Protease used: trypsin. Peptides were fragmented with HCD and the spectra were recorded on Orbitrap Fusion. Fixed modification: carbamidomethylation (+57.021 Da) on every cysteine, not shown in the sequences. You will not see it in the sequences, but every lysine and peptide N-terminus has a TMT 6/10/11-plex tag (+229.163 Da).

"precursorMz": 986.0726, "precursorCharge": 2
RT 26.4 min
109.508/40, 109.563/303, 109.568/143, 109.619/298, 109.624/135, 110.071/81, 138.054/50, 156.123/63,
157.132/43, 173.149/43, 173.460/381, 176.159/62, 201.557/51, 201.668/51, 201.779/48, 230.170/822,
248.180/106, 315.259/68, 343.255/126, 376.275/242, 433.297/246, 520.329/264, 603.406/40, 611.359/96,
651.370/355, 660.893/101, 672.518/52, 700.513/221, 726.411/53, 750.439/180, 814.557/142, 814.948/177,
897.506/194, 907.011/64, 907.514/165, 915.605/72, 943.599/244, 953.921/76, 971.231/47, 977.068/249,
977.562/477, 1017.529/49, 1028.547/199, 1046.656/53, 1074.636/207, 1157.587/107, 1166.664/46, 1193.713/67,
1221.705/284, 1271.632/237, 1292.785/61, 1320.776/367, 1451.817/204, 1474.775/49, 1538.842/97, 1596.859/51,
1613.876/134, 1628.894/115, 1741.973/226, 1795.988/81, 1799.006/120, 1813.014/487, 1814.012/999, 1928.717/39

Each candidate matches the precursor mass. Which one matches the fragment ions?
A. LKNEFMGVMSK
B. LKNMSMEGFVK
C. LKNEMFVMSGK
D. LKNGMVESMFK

LKNEMFVMSGK (C). The b and y ion matches total 13 for A, 8 for B, 23 for C and 8 for D.

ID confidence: almost certain
Identified fragments: 230.170 whole tag | 315.259 a1 | 343.255 b1 | 376.275 y1 | 433.297 y2 | 520.329 y3 | 611.359 b6++ | 651.370 y4 | 660.893 b7++ | 672.518 a2 | 700.513 b2 | 726.411 b8++ | 750.439 y5 | 814.557 b3 | 814.948 y10++ | 897.506 y6 | 915.605 a4 | 943.599 b4 | 977.068 p-H2O++ | 977.562 p-NH3++ | 1028.547 y7 | 1074.636 b5 | 1157.587 y8 | 1193.713 a6 | 1221.705 b6 | 1271.632 y9 | 1292.785 a7 | 1320.776 b7 | 1451.817 b8 | 1538.842 b9 | 1628.894 y10